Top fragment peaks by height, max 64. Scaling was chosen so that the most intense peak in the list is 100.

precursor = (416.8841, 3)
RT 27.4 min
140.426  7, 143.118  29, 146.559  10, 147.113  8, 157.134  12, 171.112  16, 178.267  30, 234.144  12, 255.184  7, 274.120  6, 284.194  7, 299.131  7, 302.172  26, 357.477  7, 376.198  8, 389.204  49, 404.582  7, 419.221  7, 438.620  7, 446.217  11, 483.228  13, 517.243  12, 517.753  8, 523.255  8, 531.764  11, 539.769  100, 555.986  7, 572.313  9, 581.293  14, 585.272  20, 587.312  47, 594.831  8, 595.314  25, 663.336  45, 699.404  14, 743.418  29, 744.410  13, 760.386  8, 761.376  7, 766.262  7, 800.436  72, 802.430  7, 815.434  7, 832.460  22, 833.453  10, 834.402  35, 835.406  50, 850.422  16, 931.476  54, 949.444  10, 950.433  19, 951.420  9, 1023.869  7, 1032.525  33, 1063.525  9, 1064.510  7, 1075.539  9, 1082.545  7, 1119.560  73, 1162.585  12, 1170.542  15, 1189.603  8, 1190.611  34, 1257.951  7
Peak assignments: y1 147.113 | y2 234.144 | y5 523.255 | y8 850.422 | y9++ 483.228 | y10++ 539.769 | z6 663.336 | z8 834.402 | z10++ 531.764 | z11++ 581.293 | b2 171.112 | b3 284.194 | c6 587.312 | c7 743.418 | c8 800.436 | c9 931.476 | c10 1032.525 | c11 1119.560 | z8+H 835.406 | z9+H 950.433 | z10+H 1063.525 | z11+H 1162.585 | a2 143.118 | int RGMT 446.217
Proposed peptide: AVIDNGRGMTSK - near certain
Modifications: none | Monoisotopic mass: 1247.6292 Da | Precursor error: +1.0 ppm | Intensity explained: 60% | Bonds covered: 10 of 11 | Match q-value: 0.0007 | Source protein: Structural maintenance of chromosomes flexible hinge domain-containing protein 1 (SMCHD1, A6NHR9)

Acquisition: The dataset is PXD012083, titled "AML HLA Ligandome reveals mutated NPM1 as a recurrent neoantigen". Taxonomy: Homo sapiens. Sample details: clinical group: acute myeloid leukemia; extract: HLA-bound peptides (immunoprecipitation). The peptides were measured without protease digestion. Peptides were fragmented with EThcD.